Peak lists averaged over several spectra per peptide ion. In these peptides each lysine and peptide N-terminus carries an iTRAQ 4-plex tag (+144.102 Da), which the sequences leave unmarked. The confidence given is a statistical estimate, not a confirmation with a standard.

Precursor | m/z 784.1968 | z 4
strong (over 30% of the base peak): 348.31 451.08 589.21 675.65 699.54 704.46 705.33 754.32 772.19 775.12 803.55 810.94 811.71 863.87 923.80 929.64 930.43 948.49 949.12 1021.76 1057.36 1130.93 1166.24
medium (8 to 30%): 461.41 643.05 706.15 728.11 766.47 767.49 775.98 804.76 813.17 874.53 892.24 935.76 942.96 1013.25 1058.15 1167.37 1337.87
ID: AVEAIKPGMVLGLGTGSTAAFAVDQIGK
Chance of being right: 0.99
Mods: only the fixed ones
Chemical formula: C132[13C]9H237N34[15N]3O40S
Monoisotopic mass: 3132.7582 Da
Share of listed intensity explained: 40%
Backbone bonds with an ion: 14 of 27
From protein: Probable ribose-5-phosphate isomerase 3, chloroplastic (RPI3, Q9S726)
Fragment ions:
- b20^2, 1057.36
- b11^2, 699.54
- y5, 704.46
- b21^2, 1130.93
- y2, 348.31
- y6, 803.55
- b19^2 or y8, 1021.76
- b6^2, 451.08
- b22^2, 1166.24
- b15^2, 863.87
- b12^2, 728.11
- b10^2, 643.05
- b16^2, 892.24
- y7, 874.53
- b14^2, 813.17
- y3, 461.41
- b17^2, 935.76

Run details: Biological source: Arabidopsis thaliana. Peptide fragmentation: CID. MS2 resolution: low (0.5 m/z tolerance).